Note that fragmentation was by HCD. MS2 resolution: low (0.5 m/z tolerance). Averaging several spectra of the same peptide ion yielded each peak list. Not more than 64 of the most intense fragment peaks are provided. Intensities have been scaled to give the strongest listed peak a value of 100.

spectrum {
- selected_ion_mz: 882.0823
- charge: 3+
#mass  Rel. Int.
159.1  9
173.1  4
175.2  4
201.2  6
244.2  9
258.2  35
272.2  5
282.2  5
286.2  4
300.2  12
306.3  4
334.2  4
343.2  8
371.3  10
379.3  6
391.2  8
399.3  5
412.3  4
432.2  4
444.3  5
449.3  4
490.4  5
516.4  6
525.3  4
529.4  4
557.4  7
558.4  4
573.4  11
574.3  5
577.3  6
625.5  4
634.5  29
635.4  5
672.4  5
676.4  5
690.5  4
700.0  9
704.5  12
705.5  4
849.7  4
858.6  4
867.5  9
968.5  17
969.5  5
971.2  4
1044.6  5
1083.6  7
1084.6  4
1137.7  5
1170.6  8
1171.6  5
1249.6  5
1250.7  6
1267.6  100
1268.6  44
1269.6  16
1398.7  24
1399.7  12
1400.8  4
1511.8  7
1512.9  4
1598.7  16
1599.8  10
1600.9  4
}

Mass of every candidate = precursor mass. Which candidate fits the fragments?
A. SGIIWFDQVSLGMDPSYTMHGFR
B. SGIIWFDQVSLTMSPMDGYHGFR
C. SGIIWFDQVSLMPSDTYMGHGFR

Option C. Per candidate, the matched b and y ions number 16 for A, 16 for B and 23 for C.

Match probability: 0.99
Explained peaks: y1 = 175.2; y3 = 379.3; y4 = 516.4; y5 = 573.4; y7 = 867.5; y8 = 968.5; y9 = 1083.6; y10 = 1170.6; y11 = 1267.6; y11^2 = 634.5; y12 = 1398.7; y12^2 = 700.0; y13 = 1511.8; y14 = 1598.7; y15^2 = 849.7; y18^2 = 1044.6; y19^2 = 1137.7; b3 = 258.2; b4 = 371.3; b5 = 557.4; y11-H2O = 1249.6; y11-H2O^2 = 625.5; a4 = 343.2; a5 = 529.4; a6 = 676.4; b6 or y6 = 704.5; imm W = 159.1; y5 iso1 = 574.3; y8 iso1 = 969.5; y9 iso1 = 1084.6; y10 iso1 = 1171.6; y11 iso1 = 1268.6; y12 iso1 = 1399.7; y13 iso1 = 1512.9; y14 iso1 = 1599.8